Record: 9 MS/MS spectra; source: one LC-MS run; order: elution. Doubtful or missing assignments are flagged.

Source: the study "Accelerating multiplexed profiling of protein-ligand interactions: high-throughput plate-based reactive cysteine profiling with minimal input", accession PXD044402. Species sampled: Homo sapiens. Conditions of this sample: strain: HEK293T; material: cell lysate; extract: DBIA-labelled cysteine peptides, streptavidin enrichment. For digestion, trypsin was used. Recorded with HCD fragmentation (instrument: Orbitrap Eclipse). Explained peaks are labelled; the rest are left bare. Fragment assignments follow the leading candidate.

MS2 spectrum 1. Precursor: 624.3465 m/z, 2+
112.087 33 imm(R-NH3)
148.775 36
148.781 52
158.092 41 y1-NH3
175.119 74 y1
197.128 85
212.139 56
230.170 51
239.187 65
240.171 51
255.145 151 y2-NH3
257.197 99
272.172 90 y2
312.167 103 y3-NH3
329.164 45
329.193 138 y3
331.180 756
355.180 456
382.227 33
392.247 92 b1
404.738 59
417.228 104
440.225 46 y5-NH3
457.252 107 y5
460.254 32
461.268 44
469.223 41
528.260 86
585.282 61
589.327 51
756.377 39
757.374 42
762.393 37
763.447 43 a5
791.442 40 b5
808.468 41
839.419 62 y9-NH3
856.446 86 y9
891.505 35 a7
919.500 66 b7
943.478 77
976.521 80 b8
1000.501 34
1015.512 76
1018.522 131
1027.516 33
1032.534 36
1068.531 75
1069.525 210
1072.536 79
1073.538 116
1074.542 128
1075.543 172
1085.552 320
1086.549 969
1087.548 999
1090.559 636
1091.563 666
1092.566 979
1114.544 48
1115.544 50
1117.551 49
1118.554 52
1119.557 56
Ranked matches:
#1 (+304.21)-SGVWGAGGPR, 0.70
Precursor neutral mass: 1246.678 Da

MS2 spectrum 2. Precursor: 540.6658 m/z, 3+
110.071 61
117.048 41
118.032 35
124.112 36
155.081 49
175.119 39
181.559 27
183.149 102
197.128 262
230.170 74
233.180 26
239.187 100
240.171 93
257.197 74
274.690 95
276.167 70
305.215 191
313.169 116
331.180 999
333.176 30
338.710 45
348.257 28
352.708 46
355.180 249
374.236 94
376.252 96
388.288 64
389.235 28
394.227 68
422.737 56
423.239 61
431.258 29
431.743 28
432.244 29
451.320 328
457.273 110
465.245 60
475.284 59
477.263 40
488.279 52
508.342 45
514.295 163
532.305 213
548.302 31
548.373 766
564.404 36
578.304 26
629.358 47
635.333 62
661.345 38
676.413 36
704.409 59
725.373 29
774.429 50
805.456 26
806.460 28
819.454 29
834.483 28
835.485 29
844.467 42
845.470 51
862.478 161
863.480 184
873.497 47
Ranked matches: unidentified
Precursor neutral mass: 1618.976 Da

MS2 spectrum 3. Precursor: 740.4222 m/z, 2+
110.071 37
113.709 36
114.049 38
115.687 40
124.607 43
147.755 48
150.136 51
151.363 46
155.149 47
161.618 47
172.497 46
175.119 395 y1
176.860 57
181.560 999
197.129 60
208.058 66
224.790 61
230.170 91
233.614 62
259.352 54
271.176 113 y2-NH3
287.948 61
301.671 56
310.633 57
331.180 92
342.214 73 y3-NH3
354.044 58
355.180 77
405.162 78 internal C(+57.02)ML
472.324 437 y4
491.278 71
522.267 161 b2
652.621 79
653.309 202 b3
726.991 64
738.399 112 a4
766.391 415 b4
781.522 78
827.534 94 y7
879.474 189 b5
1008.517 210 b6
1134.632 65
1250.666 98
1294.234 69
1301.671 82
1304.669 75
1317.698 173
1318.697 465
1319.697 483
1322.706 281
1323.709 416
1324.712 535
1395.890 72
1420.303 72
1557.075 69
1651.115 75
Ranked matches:
#1 (+304.21)-GC(+57.02)MLIELALR, 0.99
Protein's organism: Homo sapiens; Precursor neutral mass: 1478.830 Da

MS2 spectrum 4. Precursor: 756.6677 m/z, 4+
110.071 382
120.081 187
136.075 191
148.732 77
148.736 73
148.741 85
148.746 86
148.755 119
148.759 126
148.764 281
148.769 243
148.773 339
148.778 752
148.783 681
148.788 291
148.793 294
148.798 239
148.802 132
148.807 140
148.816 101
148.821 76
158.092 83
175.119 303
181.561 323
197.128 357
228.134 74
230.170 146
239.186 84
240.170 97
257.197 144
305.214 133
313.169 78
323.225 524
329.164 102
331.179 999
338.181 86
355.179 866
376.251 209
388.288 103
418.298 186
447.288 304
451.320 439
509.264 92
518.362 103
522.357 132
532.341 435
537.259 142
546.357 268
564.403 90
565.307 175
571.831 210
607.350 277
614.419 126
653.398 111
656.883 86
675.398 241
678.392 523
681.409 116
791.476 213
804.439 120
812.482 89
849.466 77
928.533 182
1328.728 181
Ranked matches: unassigned
Precursor neutral mass: 3022.642 Da

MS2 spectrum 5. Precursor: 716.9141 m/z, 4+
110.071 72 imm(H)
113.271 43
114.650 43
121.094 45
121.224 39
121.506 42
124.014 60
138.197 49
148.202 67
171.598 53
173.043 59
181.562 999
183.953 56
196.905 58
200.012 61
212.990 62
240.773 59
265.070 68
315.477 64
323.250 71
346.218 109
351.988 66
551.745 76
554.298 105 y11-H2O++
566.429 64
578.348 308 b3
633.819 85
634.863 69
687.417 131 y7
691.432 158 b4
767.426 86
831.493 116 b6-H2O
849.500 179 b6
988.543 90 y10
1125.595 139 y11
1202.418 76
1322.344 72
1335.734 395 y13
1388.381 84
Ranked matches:
#1 (+304.21)-SSVIASLLFAVHPIHTEAVTGVVGR, 0.90
Protein's organism: Homo sapiens; Precursor neutral mass: 2863.627 Da

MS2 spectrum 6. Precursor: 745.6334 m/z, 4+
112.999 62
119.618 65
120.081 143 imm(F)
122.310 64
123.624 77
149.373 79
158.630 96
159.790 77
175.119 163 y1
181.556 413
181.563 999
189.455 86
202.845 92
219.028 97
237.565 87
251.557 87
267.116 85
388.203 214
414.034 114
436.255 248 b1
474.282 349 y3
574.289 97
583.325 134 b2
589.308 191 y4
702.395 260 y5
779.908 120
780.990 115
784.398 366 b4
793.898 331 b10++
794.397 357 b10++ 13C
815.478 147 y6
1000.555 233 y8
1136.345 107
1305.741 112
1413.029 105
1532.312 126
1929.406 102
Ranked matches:
#1 (+304.21)-MFSNPWERPHVMYGQLLDWLR, 0.99
Protein's organism: Homo sapiens; Precursor neutral mass: 2978.504 Da

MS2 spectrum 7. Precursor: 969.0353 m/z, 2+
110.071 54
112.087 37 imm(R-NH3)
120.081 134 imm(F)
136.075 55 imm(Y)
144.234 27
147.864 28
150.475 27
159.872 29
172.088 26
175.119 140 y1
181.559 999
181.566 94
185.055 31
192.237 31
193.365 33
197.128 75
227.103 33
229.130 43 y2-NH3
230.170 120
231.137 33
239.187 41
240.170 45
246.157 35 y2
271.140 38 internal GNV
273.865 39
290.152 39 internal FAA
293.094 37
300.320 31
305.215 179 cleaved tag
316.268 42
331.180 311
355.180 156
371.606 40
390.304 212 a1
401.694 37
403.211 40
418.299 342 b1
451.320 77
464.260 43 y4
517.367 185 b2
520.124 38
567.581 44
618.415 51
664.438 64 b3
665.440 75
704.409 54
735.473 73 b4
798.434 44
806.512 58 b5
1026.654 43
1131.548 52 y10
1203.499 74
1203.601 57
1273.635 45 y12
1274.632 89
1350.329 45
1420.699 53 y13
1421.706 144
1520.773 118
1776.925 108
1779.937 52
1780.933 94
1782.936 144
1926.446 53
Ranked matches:
#1 (+304.21)-LVFAAYGNVFSAFAR, 0.99
Protein's organism: Homo sapiens; Precursor neutral mass: 1936.056 Da

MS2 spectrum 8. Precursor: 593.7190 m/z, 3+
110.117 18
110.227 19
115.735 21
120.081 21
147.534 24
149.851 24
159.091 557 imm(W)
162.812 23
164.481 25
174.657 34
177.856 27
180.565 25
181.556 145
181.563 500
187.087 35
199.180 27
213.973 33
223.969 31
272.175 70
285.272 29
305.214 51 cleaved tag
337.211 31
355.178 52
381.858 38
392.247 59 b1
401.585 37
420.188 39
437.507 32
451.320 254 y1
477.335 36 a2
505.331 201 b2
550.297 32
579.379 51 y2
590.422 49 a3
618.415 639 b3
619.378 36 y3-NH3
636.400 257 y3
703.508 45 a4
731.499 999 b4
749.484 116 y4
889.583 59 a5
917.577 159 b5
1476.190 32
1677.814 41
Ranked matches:
#1 (+304.21)-SLLIWIIGQK(+304.21), 0.99
Protein's organism: Homo sapiens; Precursor neutral mass: 1778.135 Da

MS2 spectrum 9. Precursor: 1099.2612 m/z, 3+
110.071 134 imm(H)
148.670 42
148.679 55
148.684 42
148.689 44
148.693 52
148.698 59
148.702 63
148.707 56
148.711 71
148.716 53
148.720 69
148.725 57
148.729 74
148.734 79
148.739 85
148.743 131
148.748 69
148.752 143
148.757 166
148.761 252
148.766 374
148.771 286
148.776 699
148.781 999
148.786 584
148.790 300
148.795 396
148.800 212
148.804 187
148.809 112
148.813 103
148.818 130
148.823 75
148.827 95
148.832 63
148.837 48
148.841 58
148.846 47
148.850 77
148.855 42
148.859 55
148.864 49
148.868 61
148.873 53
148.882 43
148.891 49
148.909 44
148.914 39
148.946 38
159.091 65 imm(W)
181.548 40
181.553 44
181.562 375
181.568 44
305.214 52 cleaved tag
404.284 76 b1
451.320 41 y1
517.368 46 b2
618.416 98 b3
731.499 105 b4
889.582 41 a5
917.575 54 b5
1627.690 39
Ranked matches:
#1 (+304.21)-VLTLWFDYGHWPDVNEALVEGVK(+304.21), 0.40
Precursor neutral mass: 3294.762 Da